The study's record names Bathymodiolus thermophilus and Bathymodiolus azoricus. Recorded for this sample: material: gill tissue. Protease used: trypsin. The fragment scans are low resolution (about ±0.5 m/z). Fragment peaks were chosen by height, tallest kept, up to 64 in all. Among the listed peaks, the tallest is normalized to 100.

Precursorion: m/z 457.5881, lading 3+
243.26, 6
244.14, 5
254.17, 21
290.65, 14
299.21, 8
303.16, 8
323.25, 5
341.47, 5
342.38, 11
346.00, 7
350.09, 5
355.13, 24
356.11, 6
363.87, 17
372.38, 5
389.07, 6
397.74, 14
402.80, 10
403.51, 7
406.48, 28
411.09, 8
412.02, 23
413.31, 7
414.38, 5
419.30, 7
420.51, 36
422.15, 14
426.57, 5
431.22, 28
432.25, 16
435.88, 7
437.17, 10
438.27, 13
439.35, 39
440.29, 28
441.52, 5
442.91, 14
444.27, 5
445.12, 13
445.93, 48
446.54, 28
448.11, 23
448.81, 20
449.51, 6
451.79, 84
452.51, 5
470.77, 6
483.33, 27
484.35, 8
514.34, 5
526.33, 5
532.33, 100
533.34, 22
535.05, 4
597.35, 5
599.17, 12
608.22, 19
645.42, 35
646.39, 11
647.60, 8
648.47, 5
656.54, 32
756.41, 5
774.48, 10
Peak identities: 532.33 = y4+, 451.79 = p-H2O+++, 420.51 = b7++, 645.42 = y5+, 431.22 = y3+, 483.33 = b4+, 355.13 = b3+, 533.34 = y4+ M+1, 254.17 = b2+, 363.87 = b6++, 646.39 = y5+ M+1, 774.48 = y6+, 299.21 = b5++, 484.35 = b4+ M+1, 303.16 = y2+, 470.77 = b8++, 356.11 = b3+ M+1, 597.35 = b5+, 514.34 = y4-H2O+, 323.25 = y5++, 756.41 = y6-H2O+
Call: RPTKNELTQQR [almost certain]
Modified residues: none
Intensity explained: 46%
Cleavages seen: 8 of 10
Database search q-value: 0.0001
Precursor neutral mass: 1369.742 Da
Order not shown by the fragments: R1-P2, Q10-R11